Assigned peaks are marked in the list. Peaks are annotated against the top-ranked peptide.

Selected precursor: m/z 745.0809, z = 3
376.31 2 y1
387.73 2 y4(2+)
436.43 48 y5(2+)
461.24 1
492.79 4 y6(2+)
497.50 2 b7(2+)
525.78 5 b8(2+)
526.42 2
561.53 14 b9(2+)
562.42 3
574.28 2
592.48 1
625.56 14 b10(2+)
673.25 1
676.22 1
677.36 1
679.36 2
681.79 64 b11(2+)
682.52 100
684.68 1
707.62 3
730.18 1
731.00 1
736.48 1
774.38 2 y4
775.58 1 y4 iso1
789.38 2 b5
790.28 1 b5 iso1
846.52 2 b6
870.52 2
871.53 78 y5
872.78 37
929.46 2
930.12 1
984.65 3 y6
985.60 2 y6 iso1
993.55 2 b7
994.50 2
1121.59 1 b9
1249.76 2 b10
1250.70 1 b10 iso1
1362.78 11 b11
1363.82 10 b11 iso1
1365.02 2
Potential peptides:
1. (tmt)-MFPALGFGAQLPPDWK(tmt), 0.99
Error: +1.7 ppm | Matched intensity: 62% | Cleavages seen: 9 of 15 | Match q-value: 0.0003 | Measured neutral mass: 2232.221 Da

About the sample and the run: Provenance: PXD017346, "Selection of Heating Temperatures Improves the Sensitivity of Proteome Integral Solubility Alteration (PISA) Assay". Species of origin: Homo sapiens. Sample details: material: cell line lysate. Cleavage enzyme: trypsin. For these measurements the instrument was Orbitrap Fusion and fragmentation was done by CID. Fragment masses are of low resolution, good to about 0.5 m/z.